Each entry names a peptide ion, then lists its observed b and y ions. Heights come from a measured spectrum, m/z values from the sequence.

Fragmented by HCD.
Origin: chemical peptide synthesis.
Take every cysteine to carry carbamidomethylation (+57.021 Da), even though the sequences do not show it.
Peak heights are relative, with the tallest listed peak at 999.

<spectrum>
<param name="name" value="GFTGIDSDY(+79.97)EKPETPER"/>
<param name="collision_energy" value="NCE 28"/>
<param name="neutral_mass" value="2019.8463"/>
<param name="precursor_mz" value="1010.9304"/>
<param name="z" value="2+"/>
<MZ>175.119 205.097 306.145 363.166 401.214 476.250 502.262 591.277 631.305 678.309 715.795 728.357 773.309 793.336 829.851 856.452 858.362 859.353 908.885 985.495 1036.366 1165.409 1228.525 1293.504 1343.552 1430.583 1519.599 1545.610 1715.716</MZ>
<RelativeIntensity>100 30 50 100 250 80 220 60 20 20 150 999 140 20 50 170 210 20 290 70 50 70 140 100 80 170 30 220 20</RelativeIntensity>
<ion>"y1" "b2" "b3" "b4" "y3" "b5" "y4" "b6" "y5" "b7" "y11²⁺" "y6" "y12²⁺" "b8" "y13²⁺" "y7" "y14²⁺" "b15²⁺" "y15²⁺" "y8" "b9" "b10" "y9" "b11" "y10" "y11" "b13" "y12" "y14"</ion>
</spectrum>

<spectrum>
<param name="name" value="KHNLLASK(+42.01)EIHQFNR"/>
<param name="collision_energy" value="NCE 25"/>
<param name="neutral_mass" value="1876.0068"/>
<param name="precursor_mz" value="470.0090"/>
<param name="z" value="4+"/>
<MZ>175.119 247.148 266.161 289.162 303.690 339.208 351.178 380.204 400.876 407.720 424.555 436.230 462.249 472.241 493.288 532.298 557.294 564.289 600.810 606.372 636.328 677.409 692.870 701.348 814.432 943.474</MZ>
<RelativeIntensity>10 60 10 10 150 40 40 30 70 30 70 40 10 50 120 10 150 90 470 40 999 10 120 80 40 40</RelativeIntensity>
<ion>"y1" "b4²⁺" "b2" "y2" "b5²⁺" "b6²⁺" "y5²⁺" "b3" "y9³⁺" "y6²⁺" "y10³⁺" "y3" "y11³⁺" "y7²⁺" "b4" "b9²⁺" "y8²⁺" "y4" "y9²⁺" "b5" "y10²⁺" "b6" "y11²⁺" "y5" "y6" "y7"</ion>
</spectrum>

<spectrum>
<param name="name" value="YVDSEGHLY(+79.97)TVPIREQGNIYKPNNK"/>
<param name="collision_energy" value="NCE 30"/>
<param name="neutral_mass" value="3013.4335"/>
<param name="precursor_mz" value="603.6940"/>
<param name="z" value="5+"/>
<MZ>147.113 236.629 261.156 263.139 300.677 375.199 378.166 382.208 438.751 472.251 495.772 557.637 600.346 624.343 705.353 743.047 763.410 788.734 807.741 835.952 850.755 876.494 879.766 880.755 885.487 918.108 918.769 936.010 1069.981 1114.067</MZ>
<RelativeIntensity>130 30 100 450 30 60 40 70 20 999 30 410 330 50 110 160 450 110 230 709 50 60 180 60 50 250 220 70 50 50</RelativeIntensity>
<ion>"y1" "y4²⁺" "y2" "b2" "y5²⁺" "y3" "b3" "y6²⁺" "y7²⁺" "y4" "y8²⁺" "y14³⁺" "y5" "y16³⁺" "y17³⁺" "y18³⁺" "y6" "y19³⁺" "y20³⁺" "y14²⁺" "y21³⁺" "y7" "y22³⁺" "b22³⁺" "y15²⁺" "y23³⁺" "b23³⁺" "y16²⁺" "b18²⁺" "y18²⁺"</ion>
</spectrum>